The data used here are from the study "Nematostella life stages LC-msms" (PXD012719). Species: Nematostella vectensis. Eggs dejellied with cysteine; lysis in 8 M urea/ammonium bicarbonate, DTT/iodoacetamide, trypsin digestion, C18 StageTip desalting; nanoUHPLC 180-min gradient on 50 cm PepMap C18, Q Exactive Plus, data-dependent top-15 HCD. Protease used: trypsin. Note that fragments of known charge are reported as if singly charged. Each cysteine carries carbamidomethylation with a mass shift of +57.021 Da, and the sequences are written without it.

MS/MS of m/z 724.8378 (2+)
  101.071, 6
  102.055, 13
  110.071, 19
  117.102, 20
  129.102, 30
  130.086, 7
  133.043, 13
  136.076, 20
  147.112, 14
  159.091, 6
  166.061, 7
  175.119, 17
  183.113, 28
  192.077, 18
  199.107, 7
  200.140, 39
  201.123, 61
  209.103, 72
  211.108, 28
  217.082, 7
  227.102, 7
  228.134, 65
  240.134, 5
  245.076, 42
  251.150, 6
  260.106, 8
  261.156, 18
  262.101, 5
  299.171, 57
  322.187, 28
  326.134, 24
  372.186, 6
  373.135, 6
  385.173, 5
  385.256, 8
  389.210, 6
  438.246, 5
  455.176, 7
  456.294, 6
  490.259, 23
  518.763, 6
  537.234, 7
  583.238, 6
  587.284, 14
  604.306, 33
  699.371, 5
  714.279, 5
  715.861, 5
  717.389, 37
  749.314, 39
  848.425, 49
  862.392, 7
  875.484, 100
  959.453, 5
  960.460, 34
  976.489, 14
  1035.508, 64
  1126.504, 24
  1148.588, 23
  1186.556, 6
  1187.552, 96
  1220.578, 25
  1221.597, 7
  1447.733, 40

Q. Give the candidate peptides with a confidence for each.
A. EVDEQMLNTQNK
Est. probability: 0.99

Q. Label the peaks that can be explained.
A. 101.071 [immonium Q]; 102.055 [a1+]; 129.102 [y1-H2O+]; 130.086 [y1-NH3+]; 147.112 [y1+]; 201.123 [a2+]; 211.108 [b2-H2O+]; 261.156 [y2+]; 326.134 [b3-H2O+]; 372.186 [y3-NH3+]; 373.135 [internal DEQ]; 389.210 [y3+]; 455.176 [b4-H2O+]; 490.259 [y4+]; 583.238 [b5-H2O+]; 587.284 [y5-NH3+]; 604.306 [y5+]; 699.371 [y6-H2O+]; 714.279 [b6-H2O+]; 717.389 [y6+]; 848.425 [y7+]; 959.453 [y8-NH3+]; 976.489 [y8+]; 1220.578 [y10+]

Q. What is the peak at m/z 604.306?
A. It is y5+ at m/z 604.306: the last 5 residues (NTQNK), charge 1+.